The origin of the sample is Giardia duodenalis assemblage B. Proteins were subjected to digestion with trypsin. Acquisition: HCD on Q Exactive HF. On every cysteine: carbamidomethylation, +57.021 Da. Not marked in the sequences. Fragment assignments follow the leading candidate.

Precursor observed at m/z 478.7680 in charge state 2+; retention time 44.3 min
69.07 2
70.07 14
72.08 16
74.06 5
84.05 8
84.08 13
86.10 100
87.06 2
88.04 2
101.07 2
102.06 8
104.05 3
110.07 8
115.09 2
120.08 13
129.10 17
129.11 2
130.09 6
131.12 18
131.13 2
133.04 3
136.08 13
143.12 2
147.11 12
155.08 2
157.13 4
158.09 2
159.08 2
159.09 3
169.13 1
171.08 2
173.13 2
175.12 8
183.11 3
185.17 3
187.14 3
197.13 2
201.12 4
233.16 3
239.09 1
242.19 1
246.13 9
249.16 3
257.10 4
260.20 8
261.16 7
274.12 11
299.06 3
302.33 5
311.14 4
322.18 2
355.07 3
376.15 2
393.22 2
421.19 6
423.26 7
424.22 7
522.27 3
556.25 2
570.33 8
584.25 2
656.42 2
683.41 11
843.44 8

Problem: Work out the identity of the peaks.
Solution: {"y(1) +K": 147.11, "y(2) +L": 260.20, "y(3) +Y": 423.26, "y(4) +F": 570.33, "y(5) +L": 683.41, "y(6) +C": 843.44, "b(2) +LC": 274.12, "y(1)-H2O": 129.10, "y(1)-NH3": 130.09, "y(2)-H2O": 242.19, "a(2)": 246.13, "int(LF-CO)": 233.16, "int(LF)": 261.16, "int(FY)": 311.14, "int(CLF)": 421.19, "int(LFY)": 424.22, "int(CLFY)": 584.25, "imm K-NH3": 84.08, "imm L/I": 86.10, "imm F": 120.08, "imm C(cam)": 133.04, "imm Y": 136.08}

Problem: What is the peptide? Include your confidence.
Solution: LCLFYLK - 99%

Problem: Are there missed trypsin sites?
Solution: No.

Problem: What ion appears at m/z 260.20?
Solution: Peak at m/z 260.20, assigned y(2): the last 2 residues (LK), charge 1+.